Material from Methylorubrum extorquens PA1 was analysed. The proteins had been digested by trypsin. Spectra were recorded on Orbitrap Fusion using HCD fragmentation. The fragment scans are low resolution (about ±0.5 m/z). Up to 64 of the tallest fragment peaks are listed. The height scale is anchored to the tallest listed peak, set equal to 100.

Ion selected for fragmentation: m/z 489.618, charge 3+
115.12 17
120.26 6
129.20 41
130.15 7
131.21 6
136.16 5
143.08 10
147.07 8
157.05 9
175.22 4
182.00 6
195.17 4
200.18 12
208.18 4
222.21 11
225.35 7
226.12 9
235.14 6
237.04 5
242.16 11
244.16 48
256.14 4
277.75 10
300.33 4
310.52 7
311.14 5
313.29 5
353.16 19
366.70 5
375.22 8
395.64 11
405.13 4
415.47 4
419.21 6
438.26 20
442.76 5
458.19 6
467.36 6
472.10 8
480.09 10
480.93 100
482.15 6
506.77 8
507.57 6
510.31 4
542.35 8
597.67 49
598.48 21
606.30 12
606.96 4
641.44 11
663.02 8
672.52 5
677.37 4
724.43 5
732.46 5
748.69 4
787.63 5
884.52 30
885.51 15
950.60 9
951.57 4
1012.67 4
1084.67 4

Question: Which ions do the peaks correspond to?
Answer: 147.07 is y1; 244.16 is y2; 375.22 is y3; 672.52 is y6; 787.63 is y7; 884.52 is y8; 442.76 is y8²⁺; 1012.67 is y9; 506.77 is y9²⁺; 542.35 is y10²⁺; 606.30 is y11²⁺; 663.02 is y12²⁺; 143.08 is b2; 256.14 is b3; 129.20 is y1-H2O; 226.12 is y2-H2O; 438.26 is b5-NH3; 115.12 is a2; 885.51 is y8 13C

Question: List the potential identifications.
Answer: AAIQAKPDAILMPK 99%

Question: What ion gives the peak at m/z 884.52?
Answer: The ion y8 gives the peak at m/z 884.52; it corresponds to the last 8 residues (PDAILMPK), charge 1+.